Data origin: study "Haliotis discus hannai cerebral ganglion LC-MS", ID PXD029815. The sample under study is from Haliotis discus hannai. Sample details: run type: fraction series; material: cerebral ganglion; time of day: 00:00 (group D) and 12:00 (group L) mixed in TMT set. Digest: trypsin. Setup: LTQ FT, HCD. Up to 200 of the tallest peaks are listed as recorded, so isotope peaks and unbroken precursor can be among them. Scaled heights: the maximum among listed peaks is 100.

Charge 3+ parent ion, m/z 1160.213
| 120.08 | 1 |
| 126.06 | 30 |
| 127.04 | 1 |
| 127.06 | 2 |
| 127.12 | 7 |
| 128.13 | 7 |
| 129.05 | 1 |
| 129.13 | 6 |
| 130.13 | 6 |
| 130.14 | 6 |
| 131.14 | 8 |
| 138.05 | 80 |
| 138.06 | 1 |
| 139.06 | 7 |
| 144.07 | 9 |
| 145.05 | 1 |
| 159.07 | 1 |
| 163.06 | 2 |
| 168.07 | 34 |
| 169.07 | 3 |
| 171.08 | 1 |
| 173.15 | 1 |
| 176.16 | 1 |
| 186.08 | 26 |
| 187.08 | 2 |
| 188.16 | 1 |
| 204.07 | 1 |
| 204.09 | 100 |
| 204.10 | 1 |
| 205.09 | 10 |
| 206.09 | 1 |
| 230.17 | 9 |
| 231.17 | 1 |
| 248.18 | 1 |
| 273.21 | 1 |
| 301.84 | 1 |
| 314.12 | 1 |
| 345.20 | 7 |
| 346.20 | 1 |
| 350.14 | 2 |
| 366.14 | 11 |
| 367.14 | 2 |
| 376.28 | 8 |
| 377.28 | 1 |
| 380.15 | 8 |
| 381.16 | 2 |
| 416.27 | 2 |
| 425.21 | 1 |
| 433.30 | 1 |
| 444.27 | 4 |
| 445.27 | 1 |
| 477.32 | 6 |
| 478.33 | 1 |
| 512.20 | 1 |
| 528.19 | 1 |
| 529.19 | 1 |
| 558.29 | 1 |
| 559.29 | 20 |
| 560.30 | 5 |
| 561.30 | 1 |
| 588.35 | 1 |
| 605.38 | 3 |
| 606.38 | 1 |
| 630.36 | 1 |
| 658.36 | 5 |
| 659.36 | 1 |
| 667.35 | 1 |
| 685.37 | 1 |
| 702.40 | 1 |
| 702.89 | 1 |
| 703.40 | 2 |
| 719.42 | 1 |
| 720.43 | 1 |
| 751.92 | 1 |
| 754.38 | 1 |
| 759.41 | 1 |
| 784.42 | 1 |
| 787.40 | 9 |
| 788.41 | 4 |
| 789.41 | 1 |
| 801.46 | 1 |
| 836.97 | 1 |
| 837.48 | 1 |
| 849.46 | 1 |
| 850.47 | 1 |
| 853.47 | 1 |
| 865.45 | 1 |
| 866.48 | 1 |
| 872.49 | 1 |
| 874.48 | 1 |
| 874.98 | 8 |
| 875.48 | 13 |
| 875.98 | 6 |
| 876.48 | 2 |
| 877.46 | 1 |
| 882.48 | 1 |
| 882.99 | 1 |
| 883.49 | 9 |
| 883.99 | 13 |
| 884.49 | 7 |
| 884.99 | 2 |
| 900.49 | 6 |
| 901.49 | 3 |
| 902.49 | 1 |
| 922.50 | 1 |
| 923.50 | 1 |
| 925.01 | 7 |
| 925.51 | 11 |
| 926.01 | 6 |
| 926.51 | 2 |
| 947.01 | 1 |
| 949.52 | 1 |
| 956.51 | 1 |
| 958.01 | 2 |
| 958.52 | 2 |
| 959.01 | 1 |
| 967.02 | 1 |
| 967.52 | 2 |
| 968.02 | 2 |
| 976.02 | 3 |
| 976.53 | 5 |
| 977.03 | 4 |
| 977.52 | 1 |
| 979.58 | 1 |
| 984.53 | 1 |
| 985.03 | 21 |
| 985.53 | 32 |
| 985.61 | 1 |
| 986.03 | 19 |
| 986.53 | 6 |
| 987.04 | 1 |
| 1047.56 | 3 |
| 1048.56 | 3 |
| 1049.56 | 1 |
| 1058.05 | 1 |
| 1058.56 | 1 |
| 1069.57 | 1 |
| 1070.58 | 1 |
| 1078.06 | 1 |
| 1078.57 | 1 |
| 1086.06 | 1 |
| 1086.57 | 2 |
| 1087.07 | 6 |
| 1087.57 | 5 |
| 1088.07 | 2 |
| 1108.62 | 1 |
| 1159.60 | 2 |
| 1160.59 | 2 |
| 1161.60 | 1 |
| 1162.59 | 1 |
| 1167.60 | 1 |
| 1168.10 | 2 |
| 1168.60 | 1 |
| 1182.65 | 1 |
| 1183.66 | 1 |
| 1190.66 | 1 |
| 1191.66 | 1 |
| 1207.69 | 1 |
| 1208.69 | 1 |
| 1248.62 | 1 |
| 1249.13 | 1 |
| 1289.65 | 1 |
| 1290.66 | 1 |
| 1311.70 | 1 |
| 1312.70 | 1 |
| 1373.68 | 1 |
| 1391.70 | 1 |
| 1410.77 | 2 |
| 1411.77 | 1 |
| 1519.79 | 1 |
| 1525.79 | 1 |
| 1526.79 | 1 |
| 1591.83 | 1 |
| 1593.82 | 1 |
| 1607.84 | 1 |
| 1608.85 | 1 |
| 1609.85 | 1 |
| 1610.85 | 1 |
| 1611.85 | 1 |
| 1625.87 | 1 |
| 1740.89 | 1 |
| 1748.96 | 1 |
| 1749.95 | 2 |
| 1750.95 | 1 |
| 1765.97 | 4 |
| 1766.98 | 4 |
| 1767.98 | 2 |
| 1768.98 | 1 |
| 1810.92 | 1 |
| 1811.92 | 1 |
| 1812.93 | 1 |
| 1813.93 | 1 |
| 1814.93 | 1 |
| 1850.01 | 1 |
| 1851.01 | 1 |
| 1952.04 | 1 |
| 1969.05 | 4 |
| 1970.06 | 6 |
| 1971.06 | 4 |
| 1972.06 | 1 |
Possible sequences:
#1 [TMT6plex]-DVDVELFNQTK[TMT6plex] with an N-glycan of about 1712 Da, composition not settled, taking the precursor as the M+1 isotope peak [good]
Fragment matches:
127.12,reporter
128.13,reporter
129.13,reporter
130.13,reporter
130.14,reporter
131.14,reporter
138.05,ox HexNAc fragment
139.06,ox HexNAc fragment M+1
144.07,ox HexNAc fragment
168.07,ox HexNAc-2H2O
169.07,ox HexNAc-2H2O M+1
186.08,ox HexNAc-H2O
187.08,ox HexNAc-H2O M+1
204.09,ox HexNAc
205.09,ox HexNAc M+1
206.09,ox HexNAc M+2
230.17,whole tag
231.17,whole tag M+1
345.20,b1
346.20,b1 M+1
366.14,ox HexHexNAc
367.14,ox HexHexNAc M+1
376.28,y1
377.28,y1 M+1
416.27,a2
444.27,b2
445.27,b2 M+1
477.32,y2
478.33,y2 M+1
512.20,ox HexHexNAcFuc
528.19,ox Hex2HexNAc
529.19,ox Hex2HexNAc M+1
559.29,b3
560.30,b3 M+1
561.30,b3 M+2
605.38,y3
606.38,y3 M+1
630.36,a4
658.36,b4
659.36,b4 M+1
719.42,y4
720.43,y4 M+1
759.41,a5
787.40,b5
788.41,b5 M+1
789.41,b5 M+2
872.49,a6
883.49,Y0(2+)
883.99,Y0(2+) M+1
884.49,Y0(2+) M+2
884.99,Y0(2+) M+3
900.49,b6
901.49,b6 M+1
902.49,b6 M+2
985.03,Y1(2+)
985.53,Y1(2+) M+1
986.03,Y1(2+) M+2
986.53,Y1(2+) M+3
1047.56,b7
1048.56,b7 M+1
1049.56,b7 M+2
1086.57,Y2(2+)
1087.07,Y2(2+) M+1
1087.57,Y2(2+) M+2
1088.07,Y2(2+) M+3
1765.97,Y0
1766.98,Y0 M+1
1767.98,Y0 M+2
1768.98,Y0 M+3
1969.05,Y1
1970.06,Y1 M+1
1971.06,Y1 M+2
1972.06,Y1 M+3